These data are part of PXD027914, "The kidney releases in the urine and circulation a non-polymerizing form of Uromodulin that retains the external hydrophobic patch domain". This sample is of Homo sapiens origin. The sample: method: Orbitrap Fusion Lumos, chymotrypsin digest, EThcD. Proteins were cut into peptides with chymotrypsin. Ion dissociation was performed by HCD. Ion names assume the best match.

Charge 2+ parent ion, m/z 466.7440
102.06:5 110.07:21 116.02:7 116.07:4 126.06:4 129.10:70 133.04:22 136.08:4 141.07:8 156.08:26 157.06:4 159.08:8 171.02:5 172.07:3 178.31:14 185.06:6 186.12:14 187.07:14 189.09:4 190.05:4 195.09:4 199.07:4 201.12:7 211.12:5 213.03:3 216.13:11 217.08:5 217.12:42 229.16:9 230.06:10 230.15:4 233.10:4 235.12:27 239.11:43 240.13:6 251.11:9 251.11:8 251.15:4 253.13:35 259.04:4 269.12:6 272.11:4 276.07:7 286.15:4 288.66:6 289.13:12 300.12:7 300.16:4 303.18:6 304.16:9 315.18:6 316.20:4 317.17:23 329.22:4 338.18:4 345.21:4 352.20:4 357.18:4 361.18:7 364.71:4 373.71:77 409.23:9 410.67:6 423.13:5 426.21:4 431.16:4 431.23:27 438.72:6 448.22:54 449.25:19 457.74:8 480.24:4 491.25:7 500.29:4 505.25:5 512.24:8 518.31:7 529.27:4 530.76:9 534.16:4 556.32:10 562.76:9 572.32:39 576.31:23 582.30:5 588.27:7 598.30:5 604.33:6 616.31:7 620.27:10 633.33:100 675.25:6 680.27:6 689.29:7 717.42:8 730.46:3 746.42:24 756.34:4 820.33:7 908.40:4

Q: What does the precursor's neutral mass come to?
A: It is 931.473 Da, since (m/z − 1.00728) × 2 gives that value.

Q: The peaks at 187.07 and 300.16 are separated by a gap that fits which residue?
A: The gap comes to 113.09. The residue that fits is leucine or isoleucine (L/I), residue mass 113.08.

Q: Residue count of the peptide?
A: It contains 9 residues.

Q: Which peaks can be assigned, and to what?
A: 361.18 is y3 +ARD; 448.22 is y4 +S; 576.31 is y5 +K; 288.66 is y5 2+; 633.33 is y6 +G; 317.17 is y6 2+; 746.42 is y7 +L; 373.71 is y7 2+; 431.23 is y8 2+ +D; 187.07 is b2 +AD; 300.16 is b3 +L; 357.18 is b4 +G; 616.31 is y6-NH3; 364.71 is y7-H2O 2+; 159.08 is a2; 457.74 is p-H2O 2+; 315.18 is internal SAR

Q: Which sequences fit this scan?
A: {"ADLGKSARD": "99%"}

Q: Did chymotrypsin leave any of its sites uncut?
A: 1, on the C-terminal side of L3.